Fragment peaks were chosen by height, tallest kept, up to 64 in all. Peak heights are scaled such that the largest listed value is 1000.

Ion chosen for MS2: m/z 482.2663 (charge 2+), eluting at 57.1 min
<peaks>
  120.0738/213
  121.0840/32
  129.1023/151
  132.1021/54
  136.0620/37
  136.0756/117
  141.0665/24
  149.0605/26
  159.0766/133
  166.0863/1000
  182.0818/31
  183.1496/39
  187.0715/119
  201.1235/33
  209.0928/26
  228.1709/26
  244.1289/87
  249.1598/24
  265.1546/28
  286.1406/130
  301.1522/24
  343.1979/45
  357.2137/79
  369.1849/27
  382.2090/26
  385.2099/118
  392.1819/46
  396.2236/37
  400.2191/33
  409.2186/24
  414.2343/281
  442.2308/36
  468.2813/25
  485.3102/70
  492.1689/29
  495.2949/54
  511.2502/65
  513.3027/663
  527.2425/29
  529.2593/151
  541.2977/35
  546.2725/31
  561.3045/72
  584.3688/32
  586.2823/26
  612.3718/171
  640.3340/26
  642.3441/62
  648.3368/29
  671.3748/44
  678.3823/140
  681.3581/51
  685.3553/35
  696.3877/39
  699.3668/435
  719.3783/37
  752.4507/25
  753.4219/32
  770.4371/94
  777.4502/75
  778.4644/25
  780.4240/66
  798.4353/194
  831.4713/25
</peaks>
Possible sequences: {"DAVKDLGVF": 0.99}
Mods: none
Calculated mass: 962.5073 Da
Precursor error: +11.1 ppm
Share of listed intensity explained: 58%
Bond coverage: 7 of 8
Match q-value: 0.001
Protein: Eukaryotic translation initiation factor 4 gamma 2 (EIF4G2, P78344)
Location: 329-337
Residues whose order the peaks leave open: D1-A2
Fragment ions:
159.08	a2
166.09	y1
187.07	b2
228.17	int VK
244.13	int KD
265.15	y2
286.14	b3
343.20	int VKD
357.21	int KDL
385.21	int DLGV
396.22	b4-H2O
414.23	b4
511.25	b5-H2O
529.26	b5
642.34	b6
671.37	a7
678.38	y6
681.36	b7-H2O
699.37	b7
770.44	a8
777.45	y7
780.42	b8-H2O
798.44	b8

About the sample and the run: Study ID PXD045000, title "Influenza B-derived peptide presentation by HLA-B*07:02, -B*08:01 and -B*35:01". Organism of origin: Homo sapiens. Note that the peptides were measured with no protease digestion. The measurements were made on Q Exactive.